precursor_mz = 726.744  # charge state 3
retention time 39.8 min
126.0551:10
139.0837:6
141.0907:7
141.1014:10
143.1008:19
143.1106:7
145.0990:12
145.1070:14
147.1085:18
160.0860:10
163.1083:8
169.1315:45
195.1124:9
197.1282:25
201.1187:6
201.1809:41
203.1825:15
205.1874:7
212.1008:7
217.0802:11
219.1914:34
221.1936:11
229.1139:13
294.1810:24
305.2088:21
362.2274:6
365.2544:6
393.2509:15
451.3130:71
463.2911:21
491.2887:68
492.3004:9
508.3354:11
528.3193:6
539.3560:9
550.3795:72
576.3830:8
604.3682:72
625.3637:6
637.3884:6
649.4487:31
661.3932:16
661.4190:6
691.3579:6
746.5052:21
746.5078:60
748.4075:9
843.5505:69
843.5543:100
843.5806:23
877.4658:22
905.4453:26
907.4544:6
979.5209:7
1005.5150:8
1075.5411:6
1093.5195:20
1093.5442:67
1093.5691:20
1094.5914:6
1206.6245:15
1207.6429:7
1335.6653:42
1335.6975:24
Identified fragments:
ion	m/z
y1 +K(itraq8)	451.3130
y2 +V	550.3795
y3 +V	649.4487
y4 +P	746.5078
y5 +P	843.5543
b1 +(itraq8)-W	491.2887
b2 +I	604.3682
b3 +G	661.3932
b5 +SE	877.4658
b7 +TD	1093.5442
b8 +L	1206.6245
b9 +E	1335.6653
b7-H2O	1075.5411
a1	463.2911
a2	576.3830
int. PV-CO	169.1315
int. PP	195.1124
int. PV	197.1282
int. SE	217.0802
int. PPV	294.1810
intact tag	305.2088
Interpretation: (itraq8)-WIGSETDLEPPVVK(itraq8) (confidence 0.99)
Molecular formula: C86[13C]14H160N22[15N]2O29; Explained intensity: 58%; Cleavages seen: 11 of 13; Source protein: Protein phosphatase 1 regulatory subunit 12A (Ppp1r12a, Q9DBR7); Protein positions: 17-30; Observed mass: 2177.210 Da; Order taken from the database: S4-E5, T6-D7

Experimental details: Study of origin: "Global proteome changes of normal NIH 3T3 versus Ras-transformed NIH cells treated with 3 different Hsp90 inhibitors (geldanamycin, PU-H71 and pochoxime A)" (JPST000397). Sample source (organism): Mus musculus. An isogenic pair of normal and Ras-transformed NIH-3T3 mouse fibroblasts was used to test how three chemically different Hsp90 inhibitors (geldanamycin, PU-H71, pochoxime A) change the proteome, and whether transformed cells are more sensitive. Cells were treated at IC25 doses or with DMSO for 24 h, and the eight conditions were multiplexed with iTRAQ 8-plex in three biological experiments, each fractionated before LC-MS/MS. The sample: material: cultured fibroblast cells; time: 24 h treatment; medium: DMEM with 10% fetal bovine serum; mixed in run: normal NIH-3T3 and Ras-transformed NIH-3T3 cells treated with vehicle (DMSO), geldanamycin, PU-H71 or pochoxime A. Digestion of the proteins employed trypsin. Spectra from TripleTOF 5600.